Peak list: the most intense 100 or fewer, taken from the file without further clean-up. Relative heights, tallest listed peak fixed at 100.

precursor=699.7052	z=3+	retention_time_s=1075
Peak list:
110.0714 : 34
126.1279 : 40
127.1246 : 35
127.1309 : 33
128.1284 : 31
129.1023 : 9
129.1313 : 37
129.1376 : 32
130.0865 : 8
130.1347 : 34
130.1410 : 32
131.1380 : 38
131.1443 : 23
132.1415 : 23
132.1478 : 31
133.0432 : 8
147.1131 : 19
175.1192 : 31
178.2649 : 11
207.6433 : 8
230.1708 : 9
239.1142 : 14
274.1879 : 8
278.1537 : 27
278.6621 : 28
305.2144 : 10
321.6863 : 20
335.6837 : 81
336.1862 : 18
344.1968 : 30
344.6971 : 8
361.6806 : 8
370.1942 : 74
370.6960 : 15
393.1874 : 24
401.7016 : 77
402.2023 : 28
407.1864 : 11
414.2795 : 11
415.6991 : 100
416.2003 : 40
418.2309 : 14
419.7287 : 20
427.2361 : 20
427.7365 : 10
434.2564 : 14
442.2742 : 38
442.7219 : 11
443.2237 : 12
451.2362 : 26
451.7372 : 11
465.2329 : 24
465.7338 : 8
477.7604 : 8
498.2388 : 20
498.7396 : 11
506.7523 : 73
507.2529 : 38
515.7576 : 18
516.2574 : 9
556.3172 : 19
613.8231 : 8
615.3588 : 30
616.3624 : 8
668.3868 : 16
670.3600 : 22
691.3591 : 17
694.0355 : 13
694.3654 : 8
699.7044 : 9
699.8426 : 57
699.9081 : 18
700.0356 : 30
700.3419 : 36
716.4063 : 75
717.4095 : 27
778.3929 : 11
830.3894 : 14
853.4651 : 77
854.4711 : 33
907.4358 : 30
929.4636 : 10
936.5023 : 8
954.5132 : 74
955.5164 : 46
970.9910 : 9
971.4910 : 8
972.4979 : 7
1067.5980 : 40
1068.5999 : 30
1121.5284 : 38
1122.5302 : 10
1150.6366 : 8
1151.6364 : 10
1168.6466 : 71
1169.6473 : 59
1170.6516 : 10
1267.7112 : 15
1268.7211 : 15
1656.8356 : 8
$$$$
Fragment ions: 175.12 y1+ +R, 274.19 y2+ +V, 615.36 y5+ +NQV, 716.41 y6+ +T, 853.47 y7+ +H, 427.24 y7++, 954.51 y8+ +T, 477.76 y8++, 1067.60 y9+ +L, 1168.65 y10+ +T, 1267.71 y11+ +V, 442.27 b1+ +[+304.2071]-H, 556.32 b2+ +N, 278.66 b2++, 670.36 b3+ +N, 335.68 b3++, 830.39 b4+ +C[+57.0215], 415.70 b4++, 929.46 b5+ +V, 465.23 b5++, 515.76 b6++ +T, 691.36 b9++ +LTH, 418.23 y7-H2O++, 936.50 y8-H2O+, 1150.64 y10-H2O+, 407.19 b4-NH3++, 506.75 b6-H2O++, 613.82 b8-H2O++, 414.28 a1+, 694.04 parent-NH3+++, 699.70 parent+++, 239.11 internal TH, 443.22 internal TNQV, 110.07 imm. H, 133.04 imm. C(cam), 305.21 cleaved tag, 126.13 reporter, 127.12 reporter, 127.13 reporter, 128.13 reporter, 129.13 reporter, 129.14 reporter, 130.13 reporter, 130.14 reporter, 131.14 reporter, 131.14 reporter, 132.14 reporter, 132.15 reporter, 336.19 b3++ iso1, 416.20 b4++ iso1, 427.74 y7++ iso1, 465.73 b5++ iso1, 507.25 b6-H2O++ iso1, 516.26 b6++ iso1, 616.36 y5+ iso1, 694.37 parent-NH3+++ iso1, 717.41 y6+ iso1, 854.47 y7+ iso1, 955.52 y8+ iso1, 1068.60 y9+ iso1, 1151.64 y10-H2O+ iso1, 1169.65 y10+ iso1, 1170.65 y10+ iso2, 1268.72 y11+ iso1
Possible sequences:
#1 [+304.2071]-HNNC[+57.0215]VTLTHTNQVVR: very high
Modified residues: a TMTpro tag on the N-terminus and carbamidomethylation on C4 | Chemical formula: C81[13C]7H146N28[15N]2O27S | Error: +3.2 ppm | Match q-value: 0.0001 | Source protein: von Willebrand factor A domain-containing protein 8 (Vwa8, Q8CC88) | Species: Mus musculus | Measured neutral mass: 2096.094 Da

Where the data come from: Sample: Mus musculus. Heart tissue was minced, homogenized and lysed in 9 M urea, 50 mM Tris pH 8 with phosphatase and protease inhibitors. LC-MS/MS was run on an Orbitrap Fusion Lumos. Recorded for this sample: material: heart. Peptides were produced with trypsin as the protease. Instrument used: Orbitrap Fusion Lumos. Fragmentation used: HCD.